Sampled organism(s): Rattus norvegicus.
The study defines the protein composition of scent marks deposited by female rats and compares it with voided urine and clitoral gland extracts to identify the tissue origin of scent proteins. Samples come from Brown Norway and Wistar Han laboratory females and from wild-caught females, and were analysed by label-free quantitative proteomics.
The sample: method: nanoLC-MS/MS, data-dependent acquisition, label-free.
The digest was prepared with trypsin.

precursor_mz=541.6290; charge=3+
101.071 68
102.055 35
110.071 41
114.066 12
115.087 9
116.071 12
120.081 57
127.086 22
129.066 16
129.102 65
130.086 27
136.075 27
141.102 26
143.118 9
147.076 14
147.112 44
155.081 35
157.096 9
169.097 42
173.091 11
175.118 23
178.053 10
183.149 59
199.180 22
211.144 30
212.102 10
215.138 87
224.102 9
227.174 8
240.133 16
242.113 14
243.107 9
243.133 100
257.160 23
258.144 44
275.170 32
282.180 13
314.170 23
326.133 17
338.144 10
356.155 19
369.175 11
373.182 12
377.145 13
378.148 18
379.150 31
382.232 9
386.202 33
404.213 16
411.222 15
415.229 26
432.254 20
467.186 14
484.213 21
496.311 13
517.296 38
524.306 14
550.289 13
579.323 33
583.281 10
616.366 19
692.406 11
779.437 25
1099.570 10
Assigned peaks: y1 at 147.11 | y2 at 275.17 | y3 at 404.21 | y4 at 517.30 | y5 at 616.37 | y10 at 1099.57 | y10^2 at 550.29 | b2 at 243.13 | b3 at 314.17 | b4 at 411.22 | b5 at 524.31 | y1-H2O at 129.10 | y1-NH3 at 130.09 | y2-H2O at 257.16 | y2-NH3 at 258.14 | y3-H2O at 386.20 | a2 at 215.14 | a5 at 496.31 | int(PGS-H2O) at 224.10 | int(PGS) at 242.11 | int(APL) at 282.18 | int(PGSN) at 356.16 | int(PGSNQ) at 484.21 | int(PGSNQV) at 583.28 | imm. Q at 101.07 | imm. E at 102.06
First choice: LEAPLPGSNQVLEQK
Confidence: high
PTMs: none
Formula: C71H119N19O24
Monoisotopic mass: 1621.8675 Da
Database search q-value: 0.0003
Taxon: Rattus norvegicus